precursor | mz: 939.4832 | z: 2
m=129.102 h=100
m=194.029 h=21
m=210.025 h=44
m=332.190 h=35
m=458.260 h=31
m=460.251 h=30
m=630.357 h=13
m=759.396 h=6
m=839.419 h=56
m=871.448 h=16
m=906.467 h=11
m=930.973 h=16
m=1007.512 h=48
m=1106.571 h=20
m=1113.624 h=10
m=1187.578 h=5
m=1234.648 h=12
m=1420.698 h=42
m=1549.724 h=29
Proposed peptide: SLKEGQ(deam)QVTFEAVQGQK
Certainty: 80%
Alternatives: SLKEGQQ(deam)VTFEAVQGQK (15%)
Too few site-determining ions to place the modification firmly.
Protein match: Cold-shock protein (BGP82_21520, A0A179QZD1)
Neutral mass: 1876.952 Da
Interpreted peaks (first sequence): y1-H2O 129.102 | y3 332.190 | b4 458.260 | y4 460.251 | y6 630.357 | y7 759.396 | y15++ 839.419 | b8 871.448 | y8 906.467 | precursor-NH3++ 930.973 | y9 1007.512 | y10 1106.571 | y11 1234.648 | y13 1420.698 | y14 1549.724

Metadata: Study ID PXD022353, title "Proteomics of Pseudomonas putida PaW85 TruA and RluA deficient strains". Organism: Pseudomonas putida KT2440. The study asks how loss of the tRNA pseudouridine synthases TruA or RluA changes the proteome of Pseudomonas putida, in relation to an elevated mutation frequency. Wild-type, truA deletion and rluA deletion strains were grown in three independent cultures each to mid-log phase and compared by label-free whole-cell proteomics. Sample details: strain: PaW85 (KT2440 isogenic); material: whole cells; genotype: truA deletion; medium: M9 glucose + casamino acids; time: mid-log phase. Proteins were cut into peptides with trypsin. The experiment used LTQ Orbitrap XL as its mass spectrometer.